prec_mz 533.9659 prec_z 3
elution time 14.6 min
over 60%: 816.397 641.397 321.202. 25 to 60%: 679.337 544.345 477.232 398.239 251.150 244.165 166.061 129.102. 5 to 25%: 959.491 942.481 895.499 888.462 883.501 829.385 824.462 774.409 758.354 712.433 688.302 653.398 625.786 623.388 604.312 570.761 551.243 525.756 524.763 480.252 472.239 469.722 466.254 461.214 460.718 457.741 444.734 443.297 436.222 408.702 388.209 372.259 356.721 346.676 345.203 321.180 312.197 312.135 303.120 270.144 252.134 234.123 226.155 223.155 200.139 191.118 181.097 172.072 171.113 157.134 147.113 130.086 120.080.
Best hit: KKM(ox)EALGNAPTAKPK
Chance of being right: 99%
Formula: C69H122N20O21S
Error: -3.5 ppm
Cleavages seen: 10 of 14
Stretches of unproven order: M3-A5, G7-N8
Identified fragments: 147.11: y1+, 244.17: y2+, 372.26: y3+, 443.30: y4+, 544.35: y5+, 641.40: y6+, 321.20: y6++, 712.43: y7+, 356.72: y7++, 883.50: y9+, 129.10: b2++, 604.31: b5+, 888.46: b8+, 444.73: b8++, 959.49: b9+, 480.25: b9++, 130.09: y1-NH3+, 226.16: y2-H2O+, 623.39: y6-H2O+, 312.20: y6-H2O++, 653.40: b6-CH4SO+, 824.46: b8-CH4SO+, 436.22: b8-NH3++, 895.50: b9-CH4SO+, 171.11: int LG, 172.07: int GN, 200.14: int AK, 252.13: int APT-H2O, 270.14: int APT, 398.24: int PTAK

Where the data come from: Source species: Marchantia polymorpha. The sample was digested using trypsin. Measured on Orbitrap Exploris 480 (HCD).